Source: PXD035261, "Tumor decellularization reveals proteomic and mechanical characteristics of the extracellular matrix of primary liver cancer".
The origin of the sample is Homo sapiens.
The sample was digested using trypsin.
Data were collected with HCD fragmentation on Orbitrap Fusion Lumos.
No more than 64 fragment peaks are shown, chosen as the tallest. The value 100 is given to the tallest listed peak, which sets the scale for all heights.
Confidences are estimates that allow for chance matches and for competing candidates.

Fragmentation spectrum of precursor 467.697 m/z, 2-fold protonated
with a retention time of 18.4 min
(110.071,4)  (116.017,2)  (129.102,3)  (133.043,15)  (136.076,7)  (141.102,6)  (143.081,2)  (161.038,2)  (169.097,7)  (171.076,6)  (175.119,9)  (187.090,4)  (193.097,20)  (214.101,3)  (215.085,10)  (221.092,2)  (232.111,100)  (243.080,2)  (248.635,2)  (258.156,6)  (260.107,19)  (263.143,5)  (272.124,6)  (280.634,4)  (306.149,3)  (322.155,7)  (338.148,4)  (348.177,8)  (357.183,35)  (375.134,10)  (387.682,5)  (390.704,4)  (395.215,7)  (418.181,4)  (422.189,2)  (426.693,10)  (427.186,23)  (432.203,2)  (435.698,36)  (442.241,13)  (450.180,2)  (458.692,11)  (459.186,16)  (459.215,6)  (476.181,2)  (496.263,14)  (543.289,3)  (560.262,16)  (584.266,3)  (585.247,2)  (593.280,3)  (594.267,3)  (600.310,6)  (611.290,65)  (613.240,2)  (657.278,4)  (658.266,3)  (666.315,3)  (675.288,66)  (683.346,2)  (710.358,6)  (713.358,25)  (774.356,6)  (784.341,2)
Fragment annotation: 175.119 is y1, 322.155 is y2, 459.215 is y3, 560.262 is y4, 280.634 is y4(2+), 675.288 is y5, 338.148 is y5(2+), 774.356 is y6, 387.682 is y6(2+), 260.107 is b2, 375.134 is b3, 476.181 is b4, 613.240 is b5, 258.156 is y2-CH4SO, 395.215 is y3-CH4SO, 496.263 is y4-CH4SO, 248.635 is y4-CH4SO(2+), 272.124 is y4-NH3(2+), 611.290 is y5-CH4SO, 657.278 is y5-H2O, 658.266 is y5-NH3, 306.149 is y5-CH4SO(2+), 710.358 is y6-CH4SO, 133.043 is a1, 232.111 is a2, 585.247 is a5, 435.698 is parent-CH4SO(2+), 458.692 is parent-H2O(2+), 459.186 is parent-NH3(2+), 110.071 is immonium H
Best hit: C[Carbamidomethyl]VDTHM[Oxidation]R
Confidence: 99%
Elemental formula: C35H59N13O13S2
Theoretical neutral mass: 933.3797 Da
Explained intensity: 67%
Backbone bonds with an ion: 6 of 6
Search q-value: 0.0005
Neutral mass: 933.379 Da
Specificity: one end was not made by the enzyme
Order taken from the database: none